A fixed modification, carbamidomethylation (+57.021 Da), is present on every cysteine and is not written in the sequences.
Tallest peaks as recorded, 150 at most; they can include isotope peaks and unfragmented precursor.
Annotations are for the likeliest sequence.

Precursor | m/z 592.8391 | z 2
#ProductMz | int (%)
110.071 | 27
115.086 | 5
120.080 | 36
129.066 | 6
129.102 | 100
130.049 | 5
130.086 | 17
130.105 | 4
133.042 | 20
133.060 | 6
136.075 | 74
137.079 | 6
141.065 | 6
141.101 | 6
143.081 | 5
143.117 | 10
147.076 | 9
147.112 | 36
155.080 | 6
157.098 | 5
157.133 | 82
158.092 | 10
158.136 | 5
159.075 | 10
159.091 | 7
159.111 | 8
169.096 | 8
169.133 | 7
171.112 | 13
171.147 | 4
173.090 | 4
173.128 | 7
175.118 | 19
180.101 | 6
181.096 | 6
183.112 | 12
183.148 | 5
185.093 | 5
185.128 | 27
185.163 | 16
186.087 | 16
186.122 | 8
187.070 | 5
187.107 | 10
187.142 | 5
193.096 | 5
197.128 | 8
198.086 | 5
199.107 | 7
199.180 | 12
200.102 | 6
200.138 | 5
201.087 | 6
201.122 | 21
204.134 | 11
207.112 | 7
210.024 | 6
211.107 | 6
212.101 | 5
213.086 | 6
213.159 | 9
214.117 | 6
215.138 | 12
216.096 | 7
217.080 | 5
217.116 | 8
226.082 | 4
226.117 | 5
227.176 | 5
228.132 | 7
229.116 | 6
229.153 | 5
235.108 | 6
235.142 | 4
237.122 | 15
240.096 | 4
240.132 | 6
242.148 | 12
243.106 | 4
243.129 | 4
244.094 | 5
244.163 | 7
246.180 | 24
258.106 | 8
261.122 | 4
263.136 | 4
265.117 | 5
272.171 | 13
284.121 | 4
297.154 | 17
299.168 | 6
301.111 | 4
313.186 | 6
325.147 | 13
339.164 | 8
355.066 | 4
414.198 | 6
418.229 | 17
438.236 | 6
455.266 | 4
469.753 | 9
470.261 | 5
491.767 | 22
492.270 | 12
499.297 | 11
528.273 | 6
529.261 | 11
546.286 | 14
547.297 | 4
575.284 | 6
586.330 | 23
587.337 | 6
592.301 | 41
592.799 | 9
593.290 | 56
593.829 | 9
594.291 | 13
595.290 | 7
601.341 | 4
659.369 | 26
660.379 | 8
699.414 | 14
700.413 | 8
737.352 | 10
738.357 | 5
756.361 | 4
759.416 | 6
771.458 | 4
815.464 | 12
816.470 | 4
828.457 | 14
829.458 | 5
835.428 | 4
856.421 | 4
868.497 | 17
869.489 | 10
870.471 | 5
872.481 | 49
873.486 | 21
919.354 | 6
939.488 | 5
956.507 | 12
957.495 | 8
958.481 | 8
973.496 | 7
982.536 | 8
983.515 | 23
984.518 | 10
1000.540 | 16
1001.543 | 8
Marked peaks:
147.112	y1 +K
246.180	y2 +V
418.229	y4 +GD
546.286	y5 +Q
659.369	y6 +L
815.464	y8 +GV
872.481	y9 +G
1000.540	y10 +Q
185.128	b2 +AI
313.186	b3 +Q
939.488	b10
129.102	y1-H2O
130.086	y1-NH3
229.153	y2-NH3
528.273	y5-H2O
529.261	y5-NH3
982.536	y10-H2O
983.515	y10-NH3
491.767	y10-H2O++
157.133	a2
214.117	int(GGV)
243.106	int(QGG)
299.168	int(IQG)
301.111	int(QGD)
414.198	int(LQGD)
130.105	y1-H2O iso1
158.136	a2 iso1
492.270	y10-H2O++ iso1
660.379	y6 iso1
816.470	y8 iso1
873.486	y9 iso1
984.518	y10-NH3 iso1
1001.543	y10 iso1
Top hit: AIQGGVLQGDVK, probability 99%
Molecular formula: C51H89N15O17
Precursor error: +6.4 ppm
Matched intensity: 35%
Cleavages seen: 8 of 11
Measured neutral mass: 1183.664 Da
Specificity: one end was not made by the enzyme
Order not fixed by the main ion series: A1-I2, G5-V6, G9-D10

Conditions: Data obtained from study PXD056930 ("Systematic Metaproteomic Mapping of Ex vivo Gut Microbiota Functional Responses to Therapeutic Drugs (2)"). Sample details: organism: human gut metagenome; material: feces (ex vivo cultured gut microbiota). The digest was prepared with trypsin. Peptides were fragmented with HCD and the spectra were recorded on Orbitrap Exploris 480.